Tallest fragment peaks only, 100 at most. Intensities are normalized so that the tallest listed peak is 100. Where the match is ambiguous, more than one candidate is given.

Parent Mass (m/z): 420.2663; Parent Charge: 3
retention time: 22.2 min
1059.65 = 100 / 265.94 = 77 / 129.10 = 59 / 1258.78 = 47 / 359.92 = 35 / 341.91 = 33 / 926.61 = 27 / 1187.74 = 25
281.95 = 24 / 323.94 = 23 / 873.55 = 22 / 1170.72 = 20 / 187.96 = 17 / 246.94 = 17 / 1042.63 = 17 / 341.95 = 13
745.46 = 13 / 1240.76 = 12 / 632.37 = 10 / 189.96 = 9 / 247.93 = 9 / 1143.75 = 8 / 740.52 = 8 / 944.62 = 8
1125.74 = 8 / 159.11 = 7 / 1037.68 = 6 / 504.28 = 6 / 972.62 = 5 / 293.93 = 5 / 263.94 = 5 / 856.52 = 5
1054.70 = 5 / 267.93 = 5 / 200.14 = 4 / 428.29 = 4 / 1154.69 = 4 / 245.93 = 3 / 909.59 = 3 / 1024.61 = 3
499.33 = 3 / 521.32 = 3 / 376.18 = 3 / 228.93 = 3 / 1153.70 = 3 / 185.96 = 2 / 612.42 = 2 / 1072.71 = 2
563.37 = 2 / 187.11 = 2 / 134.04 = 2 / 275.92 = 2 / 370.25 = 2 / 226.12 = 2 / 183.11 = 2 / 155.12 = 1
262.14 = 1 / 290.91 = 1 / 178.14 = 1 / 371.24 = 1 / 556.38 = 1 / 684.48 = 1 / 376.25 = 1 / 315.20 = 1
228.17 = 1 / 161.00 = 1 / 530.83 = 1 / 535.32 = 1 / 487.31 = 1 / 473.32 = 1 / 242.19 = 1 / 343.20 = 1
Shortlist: {"AKSVKIKKNKD": "secure, 99%"}
Formula: C55H103N17O16 | Theoretical neutral mass: 1257.7769 Da | Precursor mass error: +0.2 ppm | Bond coverage: 10 of 10 | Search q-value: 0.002
Ion assignments: y1 +D at 134.04; y2 +K at 262.14; y3 +N at 376.18; y4 +K at 504.28; y5 +K at 632.37; y6 +I at 745.46; y7 +K at 873.55; y8 +V at 972.62; y9 +S at 1059.65; y10 +K at 1187.74; b2 +AK at 200.14; b9(2+) at 499.33; b10 +K at 1125.74; b10(2+) at 563.37; y7-NH3 at 856.52; y9-NH3 at 1042.63; y9-H2O(2+) at 521.32; y10-NH3 at 1170.72; b2-NH3 at 183.11; prec at 1258.78; int KSV at 315.20; int KKN at 371.24; int SVKI at 428.29

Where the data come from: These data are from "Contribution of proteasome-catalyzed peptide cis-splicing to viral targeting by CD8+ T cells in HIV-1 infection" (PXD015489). The biological material was derived from Homo sapiens. No protease digestion was performed before the peptides were measured. Data acquired on Orbitrap Fusion Lumos.